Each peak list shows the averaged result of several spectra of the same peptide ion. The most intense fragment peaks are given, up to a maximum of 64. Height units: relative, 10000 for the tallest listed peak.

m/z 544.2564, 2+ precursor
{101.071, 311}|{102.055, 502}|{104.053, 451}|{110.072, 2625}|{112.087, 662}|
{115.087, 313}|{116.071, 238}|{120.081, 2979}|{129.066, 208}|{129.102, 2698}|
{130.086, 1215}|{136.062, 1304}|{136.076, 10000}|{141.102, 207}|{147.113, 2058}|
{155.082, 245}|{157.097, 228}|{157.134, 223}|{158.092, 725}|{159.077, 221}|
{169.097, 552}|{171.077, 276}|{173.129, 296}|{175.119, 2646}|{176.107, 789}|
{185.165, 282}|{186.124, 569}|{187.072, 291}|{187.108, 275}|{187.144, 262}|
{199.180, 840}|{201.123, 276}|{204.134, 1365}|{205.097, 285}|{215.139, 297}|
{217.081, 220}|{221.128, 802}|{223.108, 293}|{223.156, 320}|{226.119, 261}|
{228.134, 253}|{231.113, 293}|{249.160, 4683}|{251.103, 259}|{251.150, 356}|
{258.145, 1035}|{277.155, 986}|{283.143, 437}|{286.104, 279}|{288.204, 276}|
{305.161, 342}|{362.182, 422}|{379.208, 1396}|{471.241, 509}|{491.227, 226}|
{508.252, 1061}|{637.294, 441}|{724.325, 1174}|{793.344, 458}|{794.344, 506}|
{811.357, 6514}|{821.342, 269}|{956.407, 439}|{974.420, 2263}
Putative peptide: IYSSEEGFR, secure, 99%
Modified residues: none | Molecular formula: C48H70N12O17 | Calculated monoisotopic mass: 1086.4982 Da | Share of listed intensity explained: 62% | Bonds covered: 7 of 8 | Taxon: Escherichia coli
Peak labels: y1 175.12, y3 379.21, y4 508.25, y5 637.29, y6 724.33, y7 811.36, y8 974.42, b2 277.16, y1-NH3 158.09, y2-NH3 305.16, y3-NH3 362.18, y4-NH3 491.23, y7-H2O 793.34, y8-H2O 956.41, a2 249.16, internal-EG-CO 159.08, internal-EG 187.07, internal-GF 205.10, internal-SE 217.08, internal-YS-CO 223.11, internal-YS 251.10, immonium E 102.06, immonium R-NH3 112.09, immonium F 120.08, immonium Y 136.08

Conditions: organism=Escherichia coli. MS/MS fragmentation: HCD.